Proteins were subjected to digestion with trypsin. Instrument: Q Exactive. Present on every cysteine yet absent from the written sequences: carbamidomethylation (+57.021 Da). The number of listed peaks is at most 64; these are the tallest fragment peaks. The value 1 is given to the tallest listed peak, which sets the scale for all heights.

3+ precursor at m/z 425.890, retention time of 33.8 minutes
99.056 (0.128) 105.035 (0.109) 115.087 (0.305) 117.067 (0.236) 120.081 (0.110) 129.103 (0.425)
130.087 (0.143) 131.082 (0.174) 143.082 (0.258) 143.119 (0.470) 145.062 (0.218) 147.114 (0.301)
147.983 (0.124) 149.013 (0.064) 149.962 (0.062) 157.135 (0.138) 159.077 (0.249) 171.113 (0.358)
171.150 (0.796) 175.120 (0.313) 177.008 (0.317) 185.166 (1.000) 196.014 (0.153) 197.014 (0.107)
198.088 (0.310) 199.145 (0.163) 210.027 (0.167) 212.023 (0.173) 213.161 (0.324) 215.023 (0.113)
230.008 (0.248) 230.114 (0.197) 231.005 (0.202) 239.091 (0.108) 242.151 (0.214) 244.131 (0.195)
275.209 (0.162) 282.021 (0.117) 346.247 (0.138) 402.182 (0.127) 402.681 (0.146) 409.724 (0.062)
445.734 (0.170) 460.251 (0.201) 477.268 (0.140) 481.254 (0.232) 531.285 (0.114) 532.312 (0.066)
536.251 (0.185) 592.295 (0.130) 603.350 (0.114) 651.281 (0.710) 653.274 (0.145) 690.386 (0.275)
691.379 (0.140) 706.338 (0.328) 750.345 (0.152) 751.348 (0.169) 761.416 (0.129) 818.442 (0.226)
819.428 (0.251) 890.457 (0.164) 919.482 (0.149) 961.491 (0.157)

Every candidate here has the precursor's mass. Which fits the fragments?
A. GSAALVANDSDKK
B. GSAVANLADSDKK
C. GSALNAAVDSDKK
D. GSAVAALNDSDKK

D, i.e. GSAVAALNDSDKK. For the b and y ions, the match counts are 6 for A, 9 for B, 5 for C and 11 for D.

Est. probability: 0.99
Marked peaks: a2 = 117.067; y1-H2O = 129.103; y1-NH3 = 130.087; b2 = 145.062; y1 = 147.114; b3-H2O = 198.088; internal-AVA = 242.151; y2 = 275.209; y8 2+ = 445.734; y4 = 477.268; y9 2+ = 481.254; y5 = 592.295; y6 = 706.338; y7 = 819.428; y8 = 890.457; y9 = 961.491
Looks chimeric with: IVAATGASAADKAK, charge 3, m/z 425.24; its peaks: b2 = 213.161; y3 = 346.247; y5 = 532.312; y6 = 603.350; y7 = 690.386; y8 = 761.416; y9 = 818.442